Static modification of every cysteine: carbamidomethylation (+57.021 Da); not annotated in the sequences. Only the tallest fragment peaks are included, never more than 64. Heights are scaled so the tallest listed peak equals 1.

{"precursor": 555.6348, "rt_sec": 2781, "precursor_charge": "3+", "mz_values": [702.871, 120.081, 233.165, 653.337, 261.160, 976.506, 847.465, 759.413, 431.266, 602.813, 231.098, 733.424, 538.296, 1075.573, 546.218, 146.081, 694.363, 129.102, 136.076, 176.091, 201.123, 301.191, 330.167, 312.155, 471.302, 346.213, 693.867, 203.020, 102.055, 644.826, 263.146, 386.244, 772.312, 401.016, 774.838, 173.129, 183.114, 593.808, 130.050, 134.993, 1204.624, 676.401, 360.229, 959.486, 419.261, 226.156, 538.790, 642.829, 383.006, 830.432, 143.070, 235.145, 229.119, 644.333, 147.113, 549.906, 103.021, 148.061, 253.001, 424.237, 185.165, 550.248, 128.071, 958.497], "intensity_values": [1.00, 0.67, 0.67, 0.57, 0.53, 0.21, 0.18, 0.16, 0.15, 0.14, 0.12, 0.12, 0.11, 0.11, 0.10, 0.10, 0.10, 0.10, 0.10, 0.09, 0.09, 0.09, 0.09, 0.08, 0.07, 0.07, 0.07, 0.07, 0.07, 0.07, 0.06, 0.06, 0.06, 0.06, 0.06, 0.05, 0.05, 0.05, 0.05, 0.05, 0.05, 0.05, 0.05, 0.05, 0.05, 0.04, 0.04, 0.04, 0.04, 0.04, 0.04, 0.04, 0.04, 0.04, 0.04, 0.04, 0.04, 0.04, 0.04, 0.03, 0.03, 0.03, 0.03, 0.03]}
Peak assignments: 147.113 (y1 +K), 419.261 (y4 +GSK), 676.401 (y7 +GSL), 733.424 (y8 +G), 847.465 (y9 +N), 424.237 (y9 2+), 976.506 (y10 +E), 1075.573 (y11 +V), 538.296 (y11 2+), 1204.624 (y12 +E), 602.813 (y12 2+), 653.337 (y13 2+ +T), 702.871 (y14 2+ +V), 759.413 (y15 2+ +L), 261.160 (b2 +FL), 360.229 (b3 +V), 129.102 (y1-H2O), 301.191 (y6-H2O 2+), 830.432 (y9-NH3), 958.497 (y10-H2O), 959.486 (y10-NH3), 593.808 (y12-H2O 2+), 644.333 (y13-H2O 2+), 644.826 (y13-NH3 2+), 693.867 (y14-H2O 2+), 694.363 (y14-NH3 2+), 233.165 (a2), 173.129 (internal-VT-CO), 183.114 (internal-VT-H2O), 201.123 (internal-VT), 229.119 (internal-EV), 231.098 (internal-TE), 312.155 (internal-VTE-H2O), 330.167 (internal-VTE), 102.055 (Imm-E), 120.081 (Imm-F)
Candidate: FLVTEVENGGSLGSKK
Confidence: 0.99
Could also be: none found
PTMs: none
Elemental formula: C73H121N19O25
Monoisotopic mass: 1663.8781 Da
Matched intensity: 78%
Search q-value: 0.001
Protein match: Pyruvate kinase PKM (PKM, P14618)
Residues: 192-207
Protein's organism: Homo sapiens
Order not shown by the fragments: G10-L12, G13-K15

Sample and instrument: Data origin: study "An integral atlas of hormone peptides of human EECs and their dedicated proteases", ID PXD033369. The sample was prepared from Homo sapiens. Conditions of this sample: genotype: CPE knockout. The peptides were measured without protease digestion. What were the spectra measured on? Orbitrap Exploris 480.